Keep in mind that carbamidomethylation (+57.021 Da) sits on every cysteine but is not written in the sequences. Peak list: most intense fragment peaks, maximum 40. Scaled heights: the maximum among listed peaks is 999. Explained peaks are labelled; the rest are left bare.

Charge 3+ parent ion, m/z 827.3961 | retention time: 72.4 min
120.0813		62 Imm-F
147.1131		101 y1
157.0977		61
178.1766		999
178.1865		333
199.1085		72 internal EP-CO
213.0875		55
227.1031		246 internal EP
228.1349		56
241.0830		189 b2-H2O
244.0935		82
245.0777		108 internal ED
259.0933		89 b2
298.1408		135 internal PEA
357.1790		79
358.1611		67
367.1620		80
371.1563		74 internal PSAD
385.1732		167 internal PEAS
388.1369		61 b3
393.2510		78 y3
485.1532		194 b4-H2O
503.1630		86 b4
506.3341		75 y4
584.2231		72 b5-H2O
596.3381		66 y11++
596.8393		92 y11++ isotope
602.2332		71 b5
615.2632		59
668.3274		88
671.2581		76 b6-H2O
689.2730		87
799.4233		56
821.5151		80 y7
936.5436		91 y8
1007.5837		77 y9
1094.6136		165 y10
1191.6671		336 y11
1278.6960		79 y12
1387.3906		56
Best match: EEEDVSSEPEASPSADTTILFVK
How sure: confident, 99%
PTMs: none
Chemical formula: C106H166N24O44
Precursor error: +7.0 ppm
Bonds covered: 13 of 22
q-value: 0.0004
Protein: Translocon-associated protein subunit alpha (Ssr1, Q9CY50)
Measured neutral mass: 2479.166 Da

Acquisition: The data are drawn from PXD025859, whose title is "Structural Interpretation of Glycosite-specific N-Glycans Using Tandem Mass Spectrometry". Sample details: organism: Mus musculus; material: brain; treatment: fucosidase. Enzymatic digestion was performed using trypsin. For these measurements the instrument was Orbitrap Fusion Lumos and fragmentation was done by HCD.